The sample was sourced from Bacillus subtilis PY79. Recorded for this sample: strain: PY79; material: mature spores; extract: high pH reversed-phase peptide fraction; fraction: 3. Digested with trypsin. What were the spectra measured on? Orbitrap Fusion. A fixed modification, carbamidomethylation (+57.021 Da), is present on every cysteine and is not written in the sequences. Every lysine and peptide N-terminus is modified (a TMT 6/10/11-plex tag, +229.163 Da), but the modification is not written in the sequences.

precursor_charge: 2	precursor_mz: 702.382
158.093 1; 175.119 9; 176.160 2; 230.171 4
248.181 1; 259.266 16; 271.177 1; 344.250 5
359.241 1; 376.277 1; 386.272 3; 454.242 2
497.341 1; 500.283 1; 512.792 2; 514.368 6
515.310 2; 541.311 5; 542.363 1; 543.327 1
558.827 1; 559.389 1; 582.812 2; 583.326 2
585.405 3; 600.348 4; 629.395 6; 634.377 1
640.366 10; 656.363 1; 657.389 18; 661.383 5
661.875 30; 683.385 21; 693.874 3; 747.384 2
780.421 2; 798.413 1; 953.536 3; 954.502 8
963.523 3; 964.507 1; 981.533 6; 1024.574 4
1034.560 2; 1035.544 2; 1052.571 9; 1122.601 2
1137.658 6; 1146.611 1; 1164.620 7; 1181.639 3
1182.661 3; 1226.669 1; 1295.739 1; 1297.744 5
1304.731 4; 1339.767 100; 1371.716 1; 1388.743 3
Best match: RGVDM(ox)GPSAIR (secure)
Mods: oxidation on M5
Elemental formula: C55[13C]4H103N18[15N]O18S
Monoisotopic mass: 1402.7554 Da
Matched intensity: 33%
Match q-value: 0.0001
From protein: Arginase (rocF, P39138)
Residues: 19-29
Neutral mass: 1402.749 Da
Order not shown by the fragments: G2-V3, P7-S8, A9-I10
Assignments:
* 158.093 = y1-NH3
* 175.119 = y1
* 230.171 = tag ion
* 271.177 = y2-NH3
* 359.241 = y3
* 386.272 = b1
* 514.368 = a3
* 542.363 = b3
* 543.327 = y5
* 583.326 = y6-NH3
* 600.348 = y6
* 629.395 = a4
* 640.366 = b4-NH3
* 657.389 = b4
* 683.385 = y7-CH4SO
* 693.874 = precursor-NH3++
* 747.384 = y7
* 798.413 = y8-CH4SO
* 954.502 = y10-CH4SO
* 981.533 = b8-CH4SO
* 1052.571 = b9-CH4SO